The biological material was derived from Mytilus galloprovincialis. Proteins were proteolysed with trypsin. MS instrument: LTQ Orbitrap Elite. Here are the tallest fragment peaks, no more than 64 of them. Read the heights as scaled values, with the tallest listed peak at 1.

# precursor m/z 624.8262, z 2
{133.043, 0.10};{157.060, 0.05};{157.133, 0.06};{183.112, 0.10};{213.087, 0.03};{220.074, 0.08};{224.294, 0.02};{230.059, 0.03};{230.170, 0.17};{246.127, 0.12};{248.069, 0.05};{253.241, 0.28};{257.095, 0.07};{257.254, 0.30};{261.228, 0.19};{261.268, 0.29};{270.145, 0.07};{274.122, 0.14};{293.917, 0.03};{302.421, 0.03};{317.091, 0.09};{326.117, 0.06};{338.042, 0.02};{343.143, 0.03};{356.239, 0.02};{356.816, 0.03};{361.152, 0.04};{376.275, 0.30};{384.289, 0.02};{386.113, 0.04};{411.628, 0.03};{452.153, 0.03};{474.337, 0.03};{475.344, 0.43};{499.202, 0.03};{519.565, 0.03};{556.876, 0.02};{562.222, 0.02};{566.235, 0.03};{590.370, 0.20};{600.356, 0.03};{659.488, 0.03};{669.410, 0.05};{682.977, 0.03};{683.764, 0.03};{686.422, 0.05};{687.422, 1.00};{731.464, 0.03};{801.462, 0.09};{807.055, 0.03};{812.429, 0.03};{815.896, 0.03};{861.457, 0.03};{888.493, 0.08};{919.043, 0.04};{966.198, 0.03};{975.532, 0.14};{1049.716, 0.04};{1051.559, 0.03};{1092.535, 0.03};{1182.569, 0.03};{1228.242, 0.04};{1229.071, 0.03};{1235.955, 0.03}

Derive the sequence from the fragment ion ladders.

Precursor m/z 624.8262, charge 2+, neutral mass 1247.638 Da.

Reading the y ions from the C-terminus, with water plus a proton (19.018) as the start:
y1 376.275: +357.257 = K(+229.16)
y2 475.344: +99.069 = V
y3 590.370: +115.026 = D
y4 687.422: +97.052 = P
y5 801.462: +114.040 = N
y6 888.493: +87.031 = S
y7 975.532: +87.039 = S
From the last y ion to the whole peptide (MH+): 273.11 = a gap that fits C(+57.02) + L/I, or S + W (order open)

b-ion series, N-terminus onward, starting at 1.007 (a proton):
b2 274.122: +273.115 = a gap that fits C(+57.02) + L/I, or S + W (order open)
b3 361.152: +87.030 = S
b5 562.222: +201.070 = a gap that fits N + S (order open)

These singly charged ions give only part of the sequence: {273.115}SSNPDVK[+229.1629].

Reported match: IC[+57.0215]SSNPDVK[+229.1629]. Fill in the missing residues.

IC[+57.0215] accounts for the 273.115 gap (calc. 273.115).
Its calculated mass is 1247.638 Da, and the precursor gives 1247.638.

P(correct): 0.99
Fragment matches: 133.043 (imm. C(cam)), 213.087 (internal PD), 220.074 (internal C[+57.0215]S-28), 230.059 (internal C[+57.0215]S-18), 230.170 (tag ion), 246.127 (a2), 248.069 (internal C[+57.0215]S), 274.122 (b2), 343.143 (b3-18), 361.152 (b3), 376.275 (y1), 475.344 (y2), 562.222 (b5), 590.370 (y3), 669.410 (y4-18), 687.422 (y4), 801.462 (y5), 888.493 (y6), 975.532 (y7)